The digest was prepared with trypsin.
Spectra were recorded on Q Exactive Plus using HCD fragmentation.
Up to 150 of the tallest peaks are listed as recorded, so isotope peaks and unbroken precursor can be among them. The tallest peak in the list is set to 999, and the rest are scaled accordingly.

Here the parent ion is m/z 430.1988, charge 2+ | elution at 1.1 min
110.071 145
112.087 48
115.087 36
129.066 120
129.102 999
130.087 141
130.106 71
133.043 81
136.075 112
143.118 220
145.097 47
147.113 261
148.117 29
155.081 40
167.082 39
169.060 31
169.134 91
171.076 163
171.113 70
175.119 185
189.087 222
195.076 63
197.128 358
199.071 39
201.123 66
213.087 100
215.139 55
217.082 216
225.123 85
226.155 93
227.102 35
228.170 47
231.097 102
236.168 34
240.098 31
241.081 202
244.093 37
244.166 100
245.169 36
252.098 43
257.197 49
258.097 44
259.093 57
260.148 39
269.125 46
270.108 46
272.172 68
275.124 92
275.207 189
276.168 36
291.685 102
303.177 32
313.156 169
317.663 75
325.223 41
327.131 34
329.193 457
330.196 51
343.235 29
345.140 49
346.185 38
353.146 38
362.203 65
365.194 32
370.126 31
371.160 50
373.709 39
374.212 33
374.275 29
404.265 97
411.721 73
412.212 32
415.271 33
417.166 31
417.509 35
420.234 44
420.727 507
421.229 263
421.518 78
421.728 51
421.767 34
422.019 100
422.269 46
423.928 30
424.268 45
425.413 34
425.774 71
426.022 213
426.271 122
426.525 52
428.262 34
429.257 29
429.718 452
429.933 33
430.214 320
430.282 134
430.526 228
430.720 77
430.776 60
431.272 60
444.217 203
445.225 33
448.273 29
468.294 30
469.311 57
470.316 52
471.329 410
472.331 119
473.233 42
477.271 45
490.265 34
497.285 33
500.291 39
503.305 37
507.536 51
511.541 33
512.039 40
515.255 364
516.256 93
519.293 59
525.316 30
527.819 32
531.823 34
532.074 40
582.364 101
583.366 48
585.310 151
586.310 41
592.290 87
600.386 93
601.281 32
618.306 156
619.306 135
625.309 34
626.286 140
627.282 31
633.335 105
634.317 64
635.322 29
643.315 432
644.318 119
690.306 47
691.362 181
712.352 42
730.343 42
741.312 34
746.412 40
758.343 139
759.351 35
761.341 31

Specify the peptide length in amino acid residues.
It contains 8 residues.

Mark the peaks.
- 175.119: y1 +R
- 272.172: y2 +P
- 329.193: y3 +G
- 444.217: y4 +D
- 515.255: y5 +A
- 643.315: y6 +Q
- 758.343: y7 +D
- 217.082: b2 +TD
- 345.140: b3 +Q
- 625.309: y6-H2O
- 626.286: y6-NH3
- 313.156: y6-H2O^2
- 741.312: y7-NH3
- 371.160: y7-NH3^2
- 199.071: b2-H2O
- 327.131: b3-H2O
- 189.087: a2
- 244.093: ADG internal
- 270.108: DGP internal
- 112.087: imm R-NH3
- 330.196: y3 M+1
- 445.225: y4 M+1
- 516.256: y5 M+1
- 644.318: y6 M+1
- 759.351: y7 M+1

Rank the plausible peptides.
TDQADGPR
Conf.: confident
Close rivals: none

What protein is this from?
Inner centromere protein (INCENP, Q9NQS7), residues 434 to 441.